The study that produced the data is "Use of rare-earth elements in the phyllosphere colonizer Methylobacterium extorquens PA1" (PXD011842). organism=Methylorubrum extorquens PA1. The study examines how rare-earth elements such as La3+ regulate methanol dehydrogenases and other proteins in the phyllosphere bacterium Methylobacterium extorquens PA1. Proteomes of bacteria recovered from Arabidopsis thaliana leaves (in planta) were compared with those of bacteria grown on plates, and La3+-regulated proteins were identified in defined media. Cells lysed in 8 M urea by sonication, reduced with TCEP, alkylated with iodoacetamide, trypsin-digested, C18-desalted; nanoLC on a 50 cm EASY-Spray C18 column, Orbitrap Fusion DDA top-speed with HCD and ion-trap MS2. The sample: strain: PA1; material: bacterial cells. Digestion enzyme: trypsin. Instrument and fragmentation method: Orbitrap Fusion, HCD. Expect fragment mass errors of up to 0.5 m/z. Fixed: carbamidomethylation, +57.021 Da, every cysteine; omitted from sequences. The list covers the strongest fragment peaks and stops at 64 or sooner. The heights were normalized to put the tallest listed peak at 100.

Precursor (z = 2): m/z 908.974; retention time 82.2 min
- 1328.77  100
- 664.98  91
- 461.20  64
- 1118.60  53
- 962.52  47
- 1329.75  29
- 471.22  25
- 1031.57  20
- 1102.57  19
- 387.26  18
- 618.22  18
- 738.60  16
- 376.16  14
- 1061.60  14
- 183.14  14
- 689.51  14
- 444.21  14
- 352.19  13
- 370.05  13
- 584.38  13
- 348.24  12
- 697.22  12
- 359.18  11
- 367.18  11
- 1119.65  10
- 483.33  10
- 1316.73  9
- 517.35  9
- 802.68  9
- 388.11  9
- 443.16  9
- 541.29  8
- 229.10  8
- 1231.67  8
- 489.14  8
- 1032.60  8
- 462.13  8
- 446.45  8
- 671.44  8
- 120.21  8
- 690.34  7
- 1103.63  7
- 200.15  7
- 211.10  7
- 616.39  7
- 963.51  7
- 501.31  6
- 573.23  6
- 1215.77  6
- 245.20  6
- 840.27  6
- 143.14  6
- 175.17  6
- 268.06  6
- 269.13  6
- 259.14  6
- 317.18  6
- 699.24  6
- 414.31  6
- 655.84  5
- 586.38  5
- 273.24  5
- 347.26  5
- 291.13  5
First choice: GIGGGFPLGVCLATAEAAR
Est. probability: 0.99
Modifications: only the fixed ones; Elemental formula: C79H129N23O24S; Theoretical neutral mass: 1815.9302 Da; Bond coverage: 13 of 18; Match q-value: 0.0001; Taxon: Methylorubrum extorquens; Residues the ladder does not order: G1-G5
Annotation: 175.17 -> y1 | 317.18 -> y3 | 446.45 -> y4 | 517.35 -> y5 | 618.22 -> y6 | 689.51 -> y7 | 802.68 -> y8 | 962.52 -> y9 | 1061.60 -> y10 | 1118.60 -> y11 | 1231.67 -> y12 | 616.39 -> y12 2+ | 1328.77 -> y13 | 664.98 -> y13 2+ | 738.60 -> y14 2+ | 489.14 -> b6 | 586.38 -> b7 | 229.10 -> y2-NH3 | 471.22 -> b6-H2O | 143.14 -> a2 | 200.15 -> a3 | 461.20 -> a6 | 120.21 -> imm F | 690.34 -> y7 M+1 | 963.51 -> y9 M+1 | 1119.65 -> y11 M+1 | 1329.75 -> y13 M+1